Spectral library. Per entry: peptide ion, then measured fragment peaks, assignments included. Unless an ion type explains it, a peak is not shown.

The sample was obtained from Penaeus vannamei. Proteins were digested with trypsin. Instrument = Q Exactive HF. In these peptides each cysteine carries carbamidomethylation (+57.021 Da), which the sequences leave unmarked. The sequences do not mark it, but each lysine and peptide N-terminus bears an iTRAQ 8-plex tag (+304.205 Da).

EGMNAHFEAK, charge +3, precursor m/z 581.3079
110.071 100 immonium H
434.248 11 b1
451.317 36 y1
472.730 15 b6 2+
491.271 7 b2
522.352 17 y2
610.784 6 b8 2+
622.307 7 b3
651.397 11 y3
736.357 19 b4
779.403 10 a5
798.466 16 y4
807.395 35 b5
Match confidence: secure, 99%